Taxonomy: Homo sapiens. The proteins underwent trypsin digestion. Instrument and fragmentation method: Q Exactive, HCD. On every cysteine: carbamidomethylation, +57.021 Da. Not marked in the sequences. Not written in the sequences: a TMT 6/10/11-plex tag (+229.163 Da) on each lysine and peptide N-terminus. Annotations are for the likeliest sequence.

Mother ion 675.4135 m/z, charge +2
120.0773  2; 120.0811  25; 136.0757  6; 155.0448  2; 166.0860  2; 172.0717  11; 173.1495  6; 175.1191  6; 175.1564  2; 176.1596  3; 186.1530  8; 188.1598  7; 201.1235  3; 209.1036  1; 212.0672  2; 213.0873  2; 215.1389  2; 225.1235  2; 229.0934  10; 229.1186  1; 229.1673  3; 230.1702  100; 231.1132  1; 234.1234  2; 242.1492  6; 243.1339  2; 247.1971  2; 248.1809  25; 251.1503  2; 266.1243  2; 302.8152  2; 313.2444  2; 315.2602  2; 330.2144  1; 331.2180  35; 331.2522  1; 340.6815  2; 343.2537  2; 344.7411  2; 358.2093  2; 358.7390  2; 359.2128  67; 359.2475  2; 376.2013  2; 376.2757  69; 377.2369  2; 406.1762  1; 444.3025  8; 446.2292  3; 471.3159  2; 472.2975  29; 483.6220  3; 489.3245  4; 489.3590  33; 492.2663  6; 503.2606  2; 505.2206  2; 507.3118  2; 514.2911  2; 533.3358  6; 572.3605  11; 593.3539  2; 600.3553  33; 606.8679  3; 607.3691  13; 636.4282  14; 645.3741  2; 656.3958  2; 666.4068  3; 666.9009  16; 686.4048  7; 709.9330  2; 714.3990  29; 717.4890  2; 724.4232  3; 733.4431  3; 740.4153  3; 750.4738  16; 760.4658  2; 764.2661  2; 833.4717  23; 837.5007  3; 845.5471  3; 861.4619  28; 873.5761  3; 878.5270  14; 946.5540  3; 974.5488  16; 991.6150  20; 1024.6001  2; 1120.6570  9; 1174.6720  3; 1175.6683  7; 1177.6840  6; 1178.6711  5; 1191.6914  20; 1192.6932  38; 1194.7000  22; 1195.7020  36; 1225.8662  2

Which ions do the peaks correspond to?
mz,ion
376.2757,y1 +K
489.3590,y2 +L
636.4282,y3 +F
750.4738,y4 +N
878.5270,y5 +Q
991.6150,y6 +L
359.2128,b1 +E
472.2975,b2 +L
600.3553,b3 +Q
714.3990,b4 +N
861.4619,b5 +F
974.5488,b6 +L
359.2475,y1-NH3
733.4431,y4-NH3
331.2180,a1
444.3025,a2
572.3605,a3
686.4048,a4
833.4717,a5
946.5540,a6
666.4068,precursor-H2O++
666.9009,precursor-NH3++
242.1492,int(LQ)
503.2606,int(LQNF)
120.0811,imm F
230.1702,intact tag

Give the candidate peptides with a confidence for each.
ELQNFLK [almost certain, 99%]

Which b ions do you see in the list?
b1, b2, b3, b4, b5 and b6.

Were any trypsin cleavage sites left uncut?
Missed cleavages: none.

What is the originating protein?
1-phosphatidylinositol 4,5-bisphosphate phosphodiesterase delta-1 (PLCD1, P51178), residues 164 to 170.

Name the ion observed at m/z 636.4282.
The ion at m/z 636.4282 is y3, corresponding to the last 3 residues (FLK), charge 1+.